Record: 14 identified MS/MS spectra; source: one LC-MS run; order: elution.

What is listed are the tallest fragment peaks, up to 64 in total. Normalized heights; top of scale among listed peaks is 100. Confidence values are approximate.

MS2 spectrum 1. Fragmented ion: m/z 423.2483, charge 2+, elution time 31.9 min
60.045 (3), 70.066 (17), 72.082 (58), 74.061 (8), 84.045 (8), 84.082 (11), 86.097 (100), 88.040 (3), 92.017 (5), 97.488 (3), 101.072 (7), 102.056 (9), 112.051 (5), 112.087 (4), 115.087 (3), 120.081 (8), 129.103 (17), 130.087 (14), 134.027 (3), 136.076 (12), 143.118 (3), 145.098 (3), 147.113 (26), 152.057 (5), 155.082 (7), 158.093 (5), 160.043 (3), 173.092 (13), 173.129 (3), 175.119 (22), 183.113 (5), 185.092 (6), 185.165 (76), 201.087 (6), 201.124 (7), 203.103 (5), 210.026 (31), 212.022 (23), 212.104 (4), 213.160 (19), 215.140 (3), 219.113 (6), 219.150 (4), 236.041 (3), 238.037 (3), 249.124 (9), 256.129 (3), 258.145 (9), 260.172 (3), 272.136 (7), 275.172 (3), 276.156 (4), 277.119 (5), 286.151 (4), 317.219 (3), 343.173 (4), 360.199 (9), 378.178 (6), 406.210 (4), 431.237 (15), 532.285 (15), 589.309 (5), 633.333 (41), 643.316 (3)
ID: LVTTAANR (confidence 98%)
Modified residues: none
Observed mass: 844.482 Da
Order not shown by the fragments: L1-V2, A6-N7
Fragment assignments:
175.119: y1
360.199: y3
431.237: y4
532.285: y5
633.333: y6
213.160: b2
158.093: y1-17
272.136: y2-17
343.173: y3-17
185.165: a2
145.098: TA-28 internal
155.082: TA-18 internal
173.092: TA internal
173.129: VT-28 internal
183.113: VT-18 internal
185.092: TT-18 internal
201.124: VT internal
203.103: TT internal
72.082: imm. V
74.061: imm. T
86.097: imm. L/I
112.087: imm. R-17

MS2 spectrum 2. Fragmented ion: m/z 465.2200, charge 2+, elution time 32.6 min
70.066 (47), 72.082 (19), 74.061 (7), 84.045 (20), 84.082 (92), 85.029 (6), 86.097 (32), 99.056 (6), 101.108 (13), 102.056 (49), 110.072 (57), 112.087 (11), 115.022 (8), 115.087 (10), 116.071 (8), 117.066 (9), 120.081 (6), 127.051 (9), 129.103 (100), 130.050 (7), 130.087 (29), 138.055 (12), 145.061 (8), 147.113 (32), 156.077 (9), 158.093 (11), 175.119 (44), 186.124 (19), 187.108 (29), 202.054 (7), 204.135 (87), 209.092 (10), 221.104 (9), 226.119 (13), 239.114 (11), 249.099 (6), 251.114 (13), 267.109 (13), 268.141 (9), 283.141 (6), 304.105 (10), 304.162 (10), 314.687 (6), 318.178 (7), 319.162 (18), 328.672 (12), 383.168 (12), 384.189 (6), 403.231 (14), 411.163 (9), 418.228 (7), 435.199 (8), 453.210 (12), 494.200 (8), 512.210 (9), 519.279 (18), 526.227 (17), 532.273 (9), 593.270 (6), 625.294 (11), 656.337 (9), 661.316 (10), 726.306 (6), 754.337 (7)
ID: GSEHTVDGK (confidence 99%)
Modified residues: none
Observed mass: 928.425 Da
Order not shown by the fragments: G1-S2
Fragment assignments:
147.113: y1
204.135: y2
319.162: y3
418.228: y4
519.279: y5
656.337: y6
328.672: y6^2
145.061: b2
411.163: b4
512.210: b5
726.306: b7
129.103: y1-18
130.087: y1-17
186.124: y2-18
187.108: y2-17
384.189: y7-18^2
127.051: b2-18
494.200: b5-18
593.270: b6-18
117.066: a2
383.168: a4
453.210: HTVD internal
72.082: imm. V
74.061: imm. T
84.045: imm. E-18
84.082: imm. K-17
101.108: imm. K
102.056: imm. E
110.072: imm. H

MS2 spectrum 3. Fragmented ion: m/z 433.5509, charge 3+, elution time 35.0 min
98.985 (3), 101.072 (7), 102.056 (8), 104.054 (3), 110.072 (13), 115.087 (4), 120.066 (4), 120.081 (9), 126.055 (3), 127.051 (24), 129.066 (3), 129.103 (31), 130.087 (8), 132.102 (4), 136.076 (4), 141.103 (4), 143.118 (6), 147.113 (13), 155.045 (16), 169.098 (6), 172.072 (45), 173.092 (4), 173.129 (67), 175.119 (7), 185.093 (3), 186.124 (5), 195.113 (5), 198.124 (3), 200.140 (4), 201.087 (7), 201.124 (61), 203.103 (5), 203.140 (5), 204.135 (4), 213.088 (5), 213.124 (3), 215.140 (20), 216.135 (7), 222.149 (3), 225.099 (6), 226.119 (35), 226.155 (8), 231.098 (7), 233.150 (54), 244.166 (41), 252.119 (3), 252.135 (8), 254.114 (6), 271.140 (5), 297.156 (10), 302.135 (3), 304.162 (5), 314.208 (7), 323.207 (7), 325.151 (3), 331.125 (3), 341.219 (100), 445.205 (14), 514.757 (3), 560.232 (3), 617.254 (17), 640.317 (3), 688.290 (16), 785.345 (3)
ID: GNVAGDSKNDPPK (confidence 90%)
Modified residues: none
Observed mass: 1297.631 Da
Order not shown by the fragments: G1-N2, A4-D10
Fragment assignments:
147.113: y1
244.166: y2
341.219: y3
514.757: y10^2
172.072: b2
271.140: b3
129.103: y1-18
130.087: y1-17
226.155: y2-18
323.207: y3-18
155.045: b2-17
254.114: b3-17
325.151: b4-17
331.125: AGDS internal
445.205: DSKN internal

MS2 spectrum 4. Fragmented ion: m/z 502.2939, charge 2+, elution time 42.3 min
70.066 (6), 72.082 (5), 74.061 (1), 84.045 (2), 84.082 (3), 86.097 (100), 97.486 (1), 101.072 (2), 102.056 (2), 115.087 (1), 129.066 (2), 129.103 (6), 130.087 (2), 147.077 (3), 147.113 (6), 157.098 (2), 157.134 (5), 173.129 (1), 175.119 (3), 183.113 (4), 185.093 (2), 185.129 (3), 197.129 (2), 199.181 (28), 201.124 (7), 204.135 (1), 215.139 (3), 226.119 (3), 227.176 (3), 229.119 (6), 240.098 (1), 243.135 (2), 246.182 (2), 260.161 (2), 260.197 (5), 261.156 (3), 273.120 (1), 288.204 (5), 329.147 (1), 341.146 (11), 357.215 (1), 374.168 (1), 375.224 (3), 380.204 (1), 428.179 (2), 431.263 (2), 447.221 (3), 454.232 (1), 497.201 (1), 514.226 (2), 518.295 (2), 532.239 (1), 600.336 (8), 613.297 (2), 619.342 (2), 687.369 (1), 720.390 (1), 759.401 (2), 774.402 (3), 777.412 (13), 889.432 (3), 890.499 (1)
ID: LIGTTSGQVK (confidence 99%)
Modified residues: none
Observed mass: 1002.573 Da
Order not shown by the fragments: G7-Q8
Fragment assignments:
147.113: y1
246.182: y2
431.263: y4
518.295: y5
619.342: y6
720.390: y7
777.412: y8
890.499: y9
227.176: b2
129.103: y1-18
130.087: y1-17
357.215: y3-17
759.401: y8-18
380.204: y8-18^2
199.181: a2
273.120: SGQ internal
374.168: TSGQ internal
72.082: imm. V
74.061: imm. T
84.045: imm. Q-17
84.082: imm. K-17
86.097: imm. L/I
101.072: imm. Q

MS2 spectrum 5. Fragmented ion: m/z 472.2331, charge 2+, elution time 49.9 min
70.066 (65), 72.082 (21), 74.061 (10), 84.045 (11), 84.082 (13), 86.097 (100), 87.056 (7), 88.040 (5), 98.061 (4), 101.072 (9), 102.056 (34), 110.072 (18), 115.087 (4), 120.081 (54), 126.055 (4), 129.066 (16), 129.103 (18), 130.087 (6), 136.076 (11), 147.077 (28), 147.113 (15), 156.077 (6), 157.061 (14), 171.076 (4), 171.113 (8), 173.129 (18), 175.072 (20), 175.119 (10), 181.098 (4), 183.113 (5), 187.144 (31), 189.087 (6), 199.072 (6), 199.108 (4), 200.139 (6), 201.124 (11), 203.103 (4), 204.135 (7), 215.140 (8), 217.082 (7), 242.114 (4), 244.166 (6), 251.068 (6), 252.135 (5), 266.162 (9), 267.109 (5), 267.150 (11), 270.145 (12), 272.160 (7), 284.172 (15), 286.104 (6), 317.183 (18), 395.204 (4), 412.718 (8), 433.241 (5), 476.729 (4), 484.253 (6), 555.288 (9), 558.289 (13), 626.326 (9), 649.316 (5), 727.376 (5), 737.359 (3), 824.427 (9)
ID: TDFFTGAGK (confidence 90%)
Modified residues: none
Observed mass: 942.452 Da
Order not shown by the fragments: T1-D2, T5-A7
Fragment assignments:
147.113: y1
204.135: y2
433.241: y5
727.376: y7
217.082: b2
129.103: y1-18
130.087: y1-17
199.072: b2-18
74.061: a1
189.087: a2
84.082: imm. K-17
88.040: imm. D
120.081: imm. F

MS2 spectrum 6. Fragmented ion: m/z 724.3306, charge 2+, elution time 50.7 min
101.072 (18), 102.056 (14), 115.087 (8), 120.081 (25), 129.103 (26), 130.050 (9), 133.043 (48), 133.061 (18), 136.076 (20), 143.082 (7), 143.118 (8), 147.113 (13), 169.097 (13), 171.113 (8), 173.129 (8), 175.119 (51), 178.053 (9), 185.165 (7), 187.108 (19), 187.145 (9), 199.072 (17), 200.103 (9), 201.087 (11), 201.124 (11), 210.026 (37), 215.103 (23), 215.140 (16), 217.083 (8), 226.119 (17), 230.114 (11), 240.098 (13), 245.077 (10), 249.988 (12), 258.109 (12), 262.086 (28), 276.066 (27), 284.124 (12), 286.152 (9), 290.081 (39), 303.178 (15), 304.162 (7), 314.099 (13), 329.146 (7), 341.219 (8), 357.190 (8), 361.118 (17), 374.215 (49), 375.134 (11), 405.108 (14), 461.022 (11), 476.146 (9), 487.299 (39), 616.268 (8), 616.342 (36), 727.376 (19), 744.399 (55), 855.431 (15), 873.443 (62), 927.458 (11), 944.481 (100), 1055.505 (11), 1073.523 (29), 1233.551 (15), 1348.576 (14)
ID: VDC[Carbamidomethyl]EAEQEIAQR (confidence 99%)
Modified residues: carbamidomethylation on C3
Observed mass: 1446.647 Da
Order not shown by the fragments: none
Fragment assignments:
175.119: y1
303.178: y2
374.215: y3
487.299: y4
616.342: y5
744.399: y6
873.443: y7
944.481: y8
1073.523: y9
1233.551: y10
1348.576: y11
215.103: b2
375.134: b3
286.152: y2-17
357.190: y3-17
727.376: y6-17
855.431: y7-18
927.458: y8-17
1055.505: y9-18
187.108: a2
200.103: AQ internal
201.087: EA internal
230.114: EQ-28 internal
240.098: EQ-18 internal
258.109: EQ internal
262.086: C[Carbamidomethyl]E-28 internal
276.066: DC[Carbamidomethyl] internal
290.081: C[Carbamidomethyl]E internal
329.146: AEQ internal
361.118: C[Carbamidomethyl]EA internal
405.108: DC[Carbamidomethyl]E internal
476.146: DC[Carbamidomethyl]EA internal
101.072: imm. Q
102.056: imm. E
133.043: imm. C(cam)

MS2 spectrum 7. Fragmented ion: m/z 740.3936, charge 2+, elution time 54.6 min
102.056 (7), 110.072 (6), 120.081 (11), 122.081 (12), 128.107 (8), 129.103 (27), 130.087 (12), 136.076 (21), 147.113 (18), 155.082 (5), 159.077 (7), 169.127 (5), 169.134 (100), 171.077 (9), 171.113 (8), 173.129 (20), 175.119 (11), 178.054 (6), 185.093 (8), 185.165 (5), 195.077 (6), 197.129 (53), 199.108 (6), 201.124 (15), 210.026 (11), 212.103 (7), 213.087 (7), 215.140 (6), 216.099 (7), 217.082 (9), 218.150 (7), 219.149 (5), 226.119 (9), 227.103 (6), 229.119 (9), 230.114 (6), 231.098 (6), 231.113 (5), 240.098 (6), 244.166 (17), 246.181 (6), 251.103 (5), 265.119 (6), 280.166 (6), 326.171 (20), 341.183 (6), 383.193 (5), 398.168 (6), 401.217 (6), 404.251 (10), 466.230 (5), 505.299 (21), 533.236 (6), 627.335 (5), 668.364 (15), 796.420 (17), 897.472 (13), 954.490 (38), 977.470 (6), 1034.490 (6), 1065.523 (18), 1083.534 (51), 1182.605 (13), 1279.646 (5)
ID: VTPVEGTGAYTGTVK (confidence 99%)
Modified residues: none
Observed mass: 1478.773 Da
Order not shown by the fragments: V1-T2, G8-A9, G12-T13
Fragment assignments:
147.113: y1
246.181: y2
404.251: y4
505.299: y5
668.364: y6
796.420: y8
897.472: y9
954.490: y10
1083.534: y11
1182.605: y12
1279.646: y13
201.124: b2
129.103: y1-18
130.087: y1-17
1065.523: y11-18
280.166: b3-18
173.129: a2
212.103: TGA-18 internal
216.099: GTG internal
230.114: TGA internal
326.171: PVE internal
383.193: PVEG internal
102.056: imm. E
136.076: imm. Y

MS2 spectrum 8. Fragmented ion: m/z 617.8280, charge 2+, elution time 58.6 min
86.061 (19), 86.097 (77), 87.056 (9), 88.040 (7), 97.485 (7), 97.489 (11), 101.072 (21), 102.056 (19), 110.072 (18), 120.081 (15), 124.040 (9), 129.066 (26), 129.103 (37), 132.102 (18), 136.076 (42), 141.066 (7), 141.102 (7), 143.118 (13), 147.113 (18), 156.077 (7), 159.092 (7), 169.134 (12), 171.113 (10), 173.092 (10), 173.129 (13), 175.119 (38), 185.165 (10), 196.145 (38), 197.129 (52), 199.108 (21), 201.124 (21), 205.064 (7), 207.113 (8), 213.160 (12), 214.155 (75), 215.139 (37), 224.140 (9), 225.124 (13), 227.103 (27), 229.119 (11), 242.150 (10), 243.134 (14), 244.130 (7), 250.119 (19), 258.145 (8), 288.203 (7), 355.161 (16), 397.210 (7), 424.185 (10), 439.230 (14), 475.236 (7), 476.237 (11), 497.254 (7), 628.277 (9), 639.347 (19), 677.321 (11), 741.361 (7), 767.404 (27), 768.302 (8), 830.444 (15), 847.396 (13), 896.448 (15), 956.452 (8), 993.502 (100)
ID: QIPEQSIYTR (confidence 99%)
Modified residues: none
Observed mass: 1233.641 Da
Order not shown by the fragments: Q1-I2, S6-I7, Y8-T9
Fragment assignments:
175.119: y1
439.230: y3
639.347: y5
767.404: y6
896.448: y7
993.502: y8
497.254: y8^2
242.150: b2
224.140: b2-18
225.124: b2-17
101.072: a1
214.155: a2
355.161: PEQ internal
86.097: imm. L/I
102.056: imm. E
136.076: imm. Y

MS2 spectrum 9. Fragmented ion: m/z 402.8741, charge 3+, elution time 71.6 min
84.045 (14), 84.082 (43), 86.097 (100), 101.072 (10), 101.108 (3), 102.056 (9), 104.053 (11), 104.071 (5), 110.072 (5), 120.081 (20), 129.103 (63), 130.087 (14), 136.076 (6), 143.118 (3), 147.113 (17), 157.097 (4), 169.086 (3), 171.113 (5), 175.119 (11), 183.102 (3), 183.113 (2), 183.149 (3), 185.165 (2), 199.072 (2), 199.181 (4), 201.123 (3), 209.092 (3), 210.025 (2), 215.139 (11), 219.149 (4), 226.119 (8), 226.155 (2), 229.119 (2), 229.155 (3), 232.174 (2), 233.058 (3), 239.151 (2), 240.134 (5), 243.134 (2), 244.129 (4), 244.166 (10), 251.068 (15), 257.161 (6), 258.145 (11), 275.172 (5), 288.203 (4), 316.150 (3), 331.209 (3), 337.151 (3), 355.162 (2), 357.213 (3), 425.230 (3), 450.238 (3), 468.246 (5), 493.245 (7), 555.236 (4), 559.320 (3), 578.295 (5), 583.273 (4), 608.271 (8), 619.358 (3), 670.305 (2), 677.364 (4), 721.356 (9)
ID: LEDKLDSMQK (confidence 99%)
Modified residues: none
Observed mass: 1205.600 Da
Order not shown by the fragments: L1-E2, S7-M8
Fragment assignments:
147.113: y1
275.172: y2
493.245: y4
608.271: y5
721.356: y6
425.230: y7^2
243.134: b2
129.103: y1-18
130.087: y1-17
257.161: y2-18
258.145: y2-17
468.246: b4-18
215.139: a2
316.150: LDS internal
357.213: DKL internal
84.045: imm. E-18
84.082: imm. K-17
86.097: imm. L/I
101.072: imm. Q
101.108: imm. K
102.056: imm. E
104.053: imm. M

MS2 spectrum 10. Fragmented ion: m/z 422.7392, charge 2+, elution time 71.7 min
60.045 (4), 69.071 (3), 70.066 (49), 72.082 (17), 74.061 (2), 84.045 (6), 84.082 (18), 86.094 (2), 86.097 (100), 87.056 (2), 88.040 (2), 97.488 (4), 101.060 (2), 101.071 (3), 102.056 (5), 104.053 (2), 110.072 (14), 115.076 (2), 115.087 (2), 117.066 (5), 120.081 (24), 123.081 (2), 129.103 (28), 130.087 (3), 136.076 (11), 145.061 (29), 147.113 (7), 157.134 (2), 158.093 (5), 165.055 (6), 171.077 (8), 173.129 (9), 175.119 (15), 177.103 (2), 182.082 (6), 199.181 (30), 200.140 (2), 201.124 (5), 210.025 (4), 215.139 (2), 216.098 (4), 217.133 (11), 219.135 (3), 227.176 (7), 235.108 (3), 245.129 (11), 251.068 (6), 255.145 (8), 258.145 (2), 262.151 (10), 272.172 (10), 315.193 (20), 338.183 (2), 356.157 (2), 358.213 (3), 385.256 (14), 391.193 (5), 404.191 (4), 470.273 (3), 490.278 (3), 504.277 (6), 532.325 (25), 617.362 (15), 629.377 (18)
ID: SGAPFLPR (confidence 99%)
Modified residues: none
Observed mass: 843.464 Da
Order not shown by the fragments: S1-G2
Fragment assignments:
175.119: y1
272.172: y2
385.256: y3
532.325: y4
629.377: y5
315.193: y5^2
145.061: b2
216.098: b3
158.093: y1-17
255.145: y2-17
60.045: a1
117.066: a2
217.133: PF-28 internal
245.129: PF internal
358.213: PFL internal
70.066: imm. P
86.097: imm. L/I
120.081: imm. F

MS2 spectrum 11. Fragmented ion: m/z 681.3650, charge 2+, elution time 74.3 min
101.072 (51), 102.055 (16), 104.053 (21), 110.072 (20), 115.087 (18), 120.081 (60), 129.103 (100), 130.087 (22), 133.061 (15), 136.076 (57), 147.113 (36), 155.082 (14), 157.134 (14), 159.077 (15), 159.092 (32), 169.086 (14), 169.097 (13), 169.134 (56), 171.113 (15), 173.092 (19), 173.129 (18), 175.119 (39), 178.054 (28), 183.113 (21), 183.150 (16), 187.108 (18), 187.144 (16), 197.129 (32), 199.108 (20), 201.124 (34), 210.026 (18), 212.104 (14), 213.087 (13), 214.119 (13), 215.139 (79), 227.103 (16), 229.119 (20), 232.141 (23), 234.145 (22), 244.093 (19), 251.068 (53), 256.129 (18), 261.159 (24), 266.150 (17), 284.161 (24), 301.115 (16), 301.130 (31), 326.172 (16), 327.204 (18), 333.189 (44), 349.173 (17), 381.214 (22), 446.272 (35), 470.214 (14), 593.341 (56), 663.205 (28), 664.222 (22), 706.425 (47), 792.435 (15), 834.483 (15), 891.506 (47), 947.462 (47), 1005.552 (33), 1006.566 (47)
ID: INENGQLFITGR (confidence 99%)
Modified residues: none
Observed mass: 1360.715 Da
Order not shown by the fragments: I1-E3
Fragment assignments:
175.119: y1
232.141: y2
333.189: y3
446.272: y4
593.341: y5
706.425: y6
834.483: y7
891.506: y8
1005.552: y9
301.115: ENG internal
101.072: imm. Q
102.055: imm. E
120.081: imm. F

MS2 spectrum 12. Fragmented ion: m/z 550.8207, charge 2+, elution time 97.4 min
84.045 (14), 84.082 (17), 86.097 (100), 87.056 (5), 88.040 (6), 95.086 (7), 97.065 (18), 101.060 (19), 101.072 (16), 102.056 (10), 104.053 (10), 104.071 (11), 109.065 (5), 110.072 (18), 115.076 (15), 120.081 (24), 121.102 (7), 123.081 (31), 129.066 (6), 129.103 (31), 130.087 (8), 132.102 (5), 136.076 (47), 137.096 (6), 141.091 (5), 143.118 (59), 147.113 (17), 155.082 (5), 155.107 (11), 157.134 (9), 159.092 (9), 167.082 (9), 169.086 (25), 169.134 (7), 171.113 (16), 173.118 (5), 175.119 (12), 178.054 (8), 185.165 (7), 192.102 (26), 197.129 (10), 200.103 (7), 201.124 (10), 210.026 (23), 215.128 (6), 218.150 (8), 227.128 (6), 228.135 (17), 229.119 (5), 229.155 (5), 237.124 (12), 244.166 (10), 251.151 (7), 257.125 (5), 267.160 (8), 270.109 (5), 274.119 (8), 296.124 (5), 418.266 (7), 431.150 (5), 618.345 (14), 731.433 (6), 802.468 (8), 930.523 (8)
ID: GIGAAIAESLAK (confidence 99%)
Modified residues: none
Observed mass: 1099.627 Da
Order not shown by the fragments: G1-I2, A7-E8, S9-L10
Fragment assignments:
147.113: y1
218.150: y2
418.266: y4
618.345: y6
731.433: y7
802.468: y8
930.523: y10
171.113: b2
228.135: b3
129.103: y1-18
130.087: y1-17
201.124: y2-17
143.118: a2
200.103: GAA internal
84.045: imm. E-18
84.082: imm. K-17
86.097: imm. L/I
102.056: imm. E

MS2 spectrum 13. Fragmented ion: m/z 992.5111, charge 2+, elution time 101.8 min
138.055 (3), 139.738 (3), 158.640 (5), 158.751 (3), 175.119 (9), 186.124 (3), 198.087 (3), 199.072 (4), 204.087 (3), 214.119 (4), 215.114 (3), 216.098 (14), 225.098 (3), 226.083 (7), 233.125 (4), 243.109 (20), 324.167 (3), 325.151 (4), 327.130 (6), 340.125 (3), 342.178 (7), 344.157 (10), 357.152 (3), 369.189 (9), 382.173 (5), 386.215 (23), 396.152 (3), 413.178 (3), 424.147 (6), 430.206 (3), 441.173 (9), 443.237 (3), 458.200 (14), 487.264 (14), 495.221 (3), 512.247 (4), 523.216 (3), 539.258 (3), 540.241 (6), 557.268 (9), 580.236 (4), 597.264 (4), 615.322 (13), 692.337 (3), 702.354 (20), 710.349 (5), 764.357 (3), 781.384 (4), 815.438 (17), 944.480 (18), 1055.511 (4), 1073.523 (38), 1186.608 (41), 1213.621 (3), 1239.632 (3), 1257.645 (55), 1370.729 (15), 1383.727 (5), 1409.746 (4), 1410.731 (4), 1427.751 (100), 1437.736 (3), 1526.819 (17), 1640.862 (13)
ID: TNQNVGLAIEELSGATPNR (confidence 98%)
Modified residues: none
Observed mass: 1983.008 Da
Order not shown by the fragments: T1-N2, G14-A15, P17-N18
Fragment assignments:
175.119: y1
386.215: y3
487.264: y4
615.322: y6
702.354: y7
815.438: y8
944.480: y9
1073.523: y10
1186.608: y11
1257.645: y12
1370.729: y13
1427.751: y14
1526.819: y15
1640.862: y16
216.098: b2
344.157: b3
458.200: b4
557.268: b5
369.189: y3-17
1055.511: y10-18
1239.632: y12-18
1409.746: y14-18
1410.731: y14-17
198.087: b2-18
199.072: b2-17
327.130: b3-17
441.173: b4-17
539.258: b5-18
540.241: b5-17
597.264: b6-17
710.349: b7-17
781.384: b8-17
430.206: a4
186.124: NV-28 internal
214.119: NV internal
215.114: NQ-28 internal
243.109: NQ internal
342.178: QNV internal
357.152: NQN internal

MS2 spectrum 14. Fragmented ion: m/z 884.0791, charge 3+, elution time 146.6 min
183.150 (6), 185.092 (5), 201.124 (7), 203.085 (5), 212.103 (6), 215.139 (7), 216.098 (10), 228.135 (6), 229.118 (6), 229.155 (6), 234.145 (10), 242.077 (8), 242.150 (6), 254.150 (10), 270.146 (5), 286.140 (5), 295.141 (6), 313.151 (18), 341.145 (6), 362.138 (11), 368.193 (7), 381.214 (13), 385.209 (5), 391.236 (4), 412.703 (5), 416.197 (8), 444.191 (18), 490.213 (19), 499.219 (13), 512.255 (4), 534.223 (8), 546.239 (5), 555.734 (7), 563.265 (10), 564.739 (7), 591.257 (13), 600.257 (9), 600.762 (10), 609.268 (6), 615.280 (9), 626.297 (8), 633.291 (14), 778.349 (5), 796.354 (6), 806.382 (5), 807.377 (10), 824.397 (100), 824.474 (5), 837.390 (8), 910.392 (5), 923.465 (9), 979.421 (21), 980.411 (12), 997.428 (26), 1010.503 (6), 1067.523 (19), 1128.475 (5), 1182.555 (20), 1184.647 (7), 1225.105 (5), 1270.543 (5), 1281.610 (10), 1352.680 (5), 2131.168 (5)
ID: ATVM[Oxidation]DVYNSMAAVVDGSVPTNMFSK (confidence 99%)
Modified residues: oxidation on M4
Observed mass: 2649.215 Da
Order not shown by the fragments: A1-D5, P19-T20, S24-K25
Fragment assignments:
234.145: y2
381.214: y3
512.255: y4
626.297: y5
824.397: y7
412.703: y7^2
923.465: y8
1010.503: y9
1067.523: y10
1182.555: y11
1281.610: y12
534.223: b5
633.291: b6
796.354: b7
910.392: b8
997.428: b9
1128.475: b10
1270.543: b12
609.268: y5-17
806.382: y7-18
807.377: y7-17
254.150: b3-18
615.280: b6-18
778.349: b7-18
979.421: b9-18
980.411: b9-17
201.124: TV internal
203.085: MA internal
216.098: TN internal
242.150: AAV internal
295.141: PTN-18 internal
313.151: PTN internal
362.138: VM[Oxidation]D internal
385.209: AVVD internal
444.191: PTNM internal
591.257: PTNMF internal

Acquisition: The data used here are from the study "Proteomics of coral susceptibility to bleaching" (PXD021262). The study asks how coral proteomes relate to susceptibility to thermal bleaching. Colonies of Montipora capitata were split in half; one half was heated to 30°C to induce bleaching while the other stayed at ambient 25°C, and samples were taken before bleaching and at time points through recovery. Sample conditions: organism: Montipora capitata; material: coral tissue and skeletal matrix. The sample was digested using trypsin. The peptide ions were fragmented by HCD; the mass spectrometer was Q Exactive.